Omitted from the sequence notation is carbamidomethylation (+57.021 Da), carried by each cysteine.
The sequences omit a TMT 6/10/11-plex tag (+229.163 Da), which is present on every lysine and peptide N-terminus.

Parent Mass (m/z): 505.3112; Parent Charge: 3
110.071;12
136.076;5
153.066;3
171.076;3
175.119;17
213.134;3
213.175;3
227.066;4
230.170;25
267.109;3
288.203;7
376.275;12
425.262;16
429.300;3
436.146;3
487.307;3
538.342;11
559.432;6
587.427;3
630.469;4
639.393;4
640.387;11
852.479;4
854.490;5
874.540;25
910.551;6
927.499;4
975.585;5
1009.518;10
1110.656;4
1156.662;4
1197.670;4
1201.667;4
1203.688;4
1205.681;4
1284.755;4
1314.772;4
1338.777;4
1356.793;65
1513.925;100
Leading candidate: KATDTYK
Certainty: 0.95
Mods: only the fixed ones; Formula: C60[13C]12H119N12[15N]3O19; Backbone bonds with an ion: 4 of 6; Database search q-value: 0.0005; Source protein: F-BAR domain only protein 2 (FCHO2, Q0JRZ9); Location: 172-178; Species: Homo sapiens; Measured neutral mass: 1512.912 Da
What each peak is: 136.08 -> imm. Y, 230.17 -> intact tag, 376.28 -> y1, 559.43 -> a1, 587.43 -> b1, 630.47 -> a2, 640.39 -> y3, 874.54 -> b4, 927.50 -> y6, 975.59 -> b5, 1513.93 -> precursor

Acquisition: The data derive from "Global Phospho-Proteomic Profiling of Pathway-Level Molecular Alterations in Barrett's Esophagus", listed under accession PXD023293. Material from Homo sapiens was analysed. The protease used was trypsin. Analysis was carried out on Q Exactive HF-X. Note that fragments of known charge are reported as if singly charged.